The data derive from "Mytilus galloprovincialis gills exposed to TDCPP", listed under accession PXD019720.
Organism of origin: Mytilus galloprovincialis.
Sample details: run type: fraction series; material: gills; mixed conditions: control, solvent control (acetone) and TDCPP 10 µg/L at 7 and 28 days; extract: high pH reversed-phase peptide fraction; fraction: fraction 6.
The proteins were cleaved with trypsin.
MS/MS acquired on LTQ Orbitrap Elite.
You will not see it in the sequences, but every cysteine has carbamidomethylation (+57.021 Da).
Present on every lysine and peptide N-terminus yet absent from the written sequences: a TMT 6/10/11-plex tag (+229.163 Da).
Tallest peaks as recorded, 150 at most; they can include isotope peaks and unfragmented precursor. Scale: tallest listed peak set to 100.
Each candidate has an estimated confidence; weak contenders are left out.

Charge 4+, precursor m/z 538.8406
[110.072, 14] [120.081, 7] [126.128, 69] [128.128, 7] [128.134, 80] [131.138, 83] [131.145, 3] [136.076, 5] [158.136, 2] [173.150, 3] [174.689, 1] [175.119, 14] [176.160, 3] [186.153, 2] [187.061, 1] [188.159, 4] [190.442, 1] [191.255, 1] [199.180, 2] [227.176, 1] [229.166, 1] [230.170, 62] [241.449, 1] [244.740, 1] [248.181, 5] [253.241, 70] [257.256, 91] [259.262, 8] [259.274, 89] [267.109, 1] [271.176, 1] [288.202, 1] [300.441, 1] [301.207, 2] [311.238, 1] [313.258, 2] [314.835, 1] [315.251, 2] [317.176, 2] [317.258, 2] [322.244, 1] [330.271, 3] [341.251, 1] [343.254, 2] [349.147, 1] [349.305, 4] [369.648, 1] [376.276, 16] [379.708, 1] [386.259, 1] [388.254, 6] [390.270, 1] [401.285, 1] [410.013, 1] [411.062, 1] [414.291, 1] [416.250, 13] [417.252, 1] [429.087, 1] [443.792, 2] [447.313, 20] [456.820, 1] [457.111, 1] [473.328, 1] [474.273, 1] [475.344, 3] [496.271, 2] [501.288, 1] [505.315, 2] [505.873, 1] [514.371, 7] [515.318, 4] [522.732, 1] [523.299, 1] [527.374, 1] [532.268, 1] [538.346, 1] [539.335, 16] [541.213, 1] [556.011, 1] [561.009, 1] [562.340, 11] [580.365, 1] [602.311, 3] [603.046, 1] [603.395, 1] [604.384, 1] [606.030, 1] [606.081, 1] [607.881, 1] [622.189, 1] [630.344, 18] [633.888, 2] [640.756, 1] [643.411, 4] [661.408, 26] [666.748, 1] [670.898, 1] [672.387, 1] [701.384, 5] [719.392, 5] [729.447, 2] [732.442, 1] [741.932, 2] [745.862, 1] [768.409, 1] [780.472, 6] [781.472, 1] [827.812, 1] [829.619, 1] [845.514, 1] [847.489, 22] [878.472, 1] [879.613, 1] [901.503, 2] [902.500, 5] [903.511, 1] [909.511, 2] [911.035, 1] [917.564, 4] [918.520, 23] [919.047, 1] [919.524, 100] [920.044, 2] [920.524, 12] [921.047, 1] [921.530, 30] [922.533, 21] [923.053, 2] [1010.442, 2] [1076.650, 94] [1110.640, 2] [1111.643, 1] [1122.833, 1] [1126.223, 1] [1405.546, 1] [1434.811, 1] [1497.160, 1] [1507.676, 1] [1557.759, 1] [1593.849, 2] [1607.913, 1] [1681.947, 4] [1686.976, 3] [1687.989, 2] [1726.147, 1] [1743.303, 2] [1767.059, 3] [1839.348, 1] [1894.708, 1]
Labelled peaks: 110.072: imm H | 126.128: reporter ion | 128.128: reporter ion | 128.134: reporter ion | 131.138: reporter ion | 131.145: reporter ion | 175.119: y1 | 230.170: intact tag | 271.176: y2-NH3 | 288.202: y2 | 301.207: b1 | 401.285: y3 | 414.291: b2 | 443.792: b4^2 | 514.371: y4 | 633.888: y8^2 | 643.411: y5 | 780.472: y6 | 781.472: y6 M+1 | 909.511: y7 | 917.564: y11-H2O^2
Candidates:
- ALKDKEHEILLR	strong
PTMs: only the fixed ones | Chemical formula: C89[13C]12H173N22[15N]3O25 | Precursor error: -0.7 ppm | Intensity explained: 30% | Backbone bonds with an ion: 10 of 11 | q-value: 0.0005